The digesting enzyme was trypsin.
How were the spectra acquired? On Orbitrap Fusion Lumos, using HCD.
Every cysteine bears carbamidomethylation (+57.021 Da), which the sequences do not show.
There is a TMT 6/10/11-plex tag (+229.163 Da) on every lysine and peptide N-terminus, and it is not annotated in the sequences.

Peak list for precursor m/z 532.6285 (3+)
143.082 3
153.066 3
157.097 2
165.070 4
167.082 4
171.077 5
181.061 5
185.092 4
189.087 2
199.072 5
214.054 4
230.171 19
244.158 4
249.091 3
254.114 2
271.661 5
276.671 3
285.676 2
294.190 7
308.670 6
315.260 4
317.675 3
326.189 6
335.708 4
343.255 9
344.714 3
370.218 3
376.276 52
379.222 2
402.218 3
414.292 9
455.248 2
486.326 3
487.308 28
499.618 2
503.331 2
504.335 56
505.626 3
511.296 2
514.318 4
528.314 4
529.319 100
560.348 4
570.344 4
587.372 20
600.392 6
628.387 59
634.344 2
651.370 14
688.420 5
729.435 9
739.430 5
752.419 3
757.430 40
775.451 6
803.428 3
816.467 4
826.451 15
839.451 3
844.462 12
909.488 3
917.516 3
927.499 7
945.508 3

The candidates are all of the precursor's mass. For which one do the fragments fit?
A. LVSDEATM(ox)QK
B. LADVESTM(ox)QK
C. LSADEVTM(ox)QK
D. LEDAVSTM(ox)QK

B = LADVESTM(ox)QK. Matched b and y fragment ions: 8 for A, 13 for B, 8 for C and 10 for D.

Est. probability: 0.99
Ion assignments:
- 376.276: y1 +K
- 504.335: y2 +Q
- 651.370: y3 +M(ox)
- 326.189: y3^2+
- 752.419: y4 +T
- 839.451: y5 +S
- 343.255: b1 +L
- 414.292: b2 +A
- 529.319: b3 +D
- 628.387: b4 +V
- 757.430: b5 +E
- 844.462: b6 +S
- 945.508: b7 +T
- 486.326: y2-H2O
- 487.308: y2-NH3
- 244.158: y2-NH3^2+
- 587.372: y3-CH4SO
- 634.344: y3-NH3
- 294.190: y3-CH4SO^2+
- 317.675: y3-NH3^2+
- 688.420: y4-CH4SO
- 775.451: y5-CH4SO
- 826.451: b6-H2O
- 927.499: b7-H2O
- 315.260: a1
- 600.392: a4
- 729.435: a5
- 816.467: a6
- 917.516: a7
- 511.296: precursor-CH4SO^3+
- 171.077: int(ST-H2O)
- 189.087: int(ST)
- 249.091: int(TM(ox))
- 230.171: cleaved tag